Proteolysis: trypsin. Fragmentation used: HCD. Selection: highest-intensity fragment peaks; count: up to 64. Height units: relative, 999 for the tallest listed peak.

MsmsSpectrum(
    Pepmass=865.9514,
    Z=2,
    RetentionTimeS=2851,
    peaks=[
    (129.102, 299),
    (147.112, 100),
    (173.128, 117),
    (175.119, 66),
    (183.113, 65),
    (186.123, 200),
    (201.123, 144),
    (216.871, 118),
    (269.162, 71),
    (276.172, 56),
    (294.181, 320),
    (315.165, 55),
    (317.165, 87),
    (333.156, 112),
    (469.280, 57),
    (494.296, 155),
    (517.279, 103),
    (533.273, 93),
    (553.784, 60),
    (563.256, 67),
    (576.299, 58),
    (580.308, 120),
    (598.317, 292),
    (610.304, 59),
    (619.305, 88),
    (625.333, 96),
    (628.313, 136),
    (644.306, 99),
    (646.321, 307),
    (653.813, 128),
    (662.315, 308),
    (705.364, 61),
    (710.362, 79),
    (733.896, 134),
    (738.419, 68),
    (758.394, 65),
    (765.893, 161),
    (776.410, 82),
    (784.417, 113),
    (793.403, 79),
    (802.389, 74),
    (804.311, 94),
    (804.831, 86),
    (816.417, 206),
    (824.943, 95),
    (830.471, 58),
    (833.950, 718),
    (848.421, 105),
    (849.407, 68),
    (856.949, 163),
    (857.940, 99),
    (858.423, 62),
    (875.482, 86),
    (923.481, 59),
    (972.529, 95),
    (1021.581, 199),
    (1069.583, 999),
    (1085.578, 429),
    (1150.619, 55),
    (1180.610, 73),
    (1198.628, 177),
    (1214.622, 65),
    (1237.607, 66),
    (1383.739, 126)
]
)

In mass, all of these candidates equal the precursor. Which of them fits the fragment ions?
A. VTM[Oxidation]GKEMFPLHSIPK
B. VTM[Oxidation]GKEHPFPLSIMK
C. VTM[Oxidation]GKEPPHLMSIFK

C - VTM[Oxidation]GKEPPHLMSIFK.

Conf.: confident, 99%
Matched peaks: y1-H2O (129.10), y1 (147.11), a2 (173.13), b2-H2O (183.11), internal GK (186.12), b2 (201.12), y2-H2O (276.17), y2 (294.18), internal GKE (315.17), internal M[Oxidation]GK (333.16), y4 (494.30), b5 (533.27), b10++ (553.78), internal PPHLM (576.30), b6-CH4SO (598.32), b11-H2O++ (610.30), b11++ (619.31), y5 (625.33), b6-H2O (644.31), b12-H2O++ (653.81), b6 (662.32), b13-H2O++ (710.36), y13-CH4SO++ (733.90), y6 (738.42), y13++ (765.89), y14-CH4SO++ (784.42), y14++ (816.42), parent-CH4SO++ (833.95), parent-H2O++ (856.95), y7 (875.48), y8 (972.53), y9 (1069.58), y10-H2O (1180.61), y10 (1198.63), b11 (1237.61), y12 (1383.74)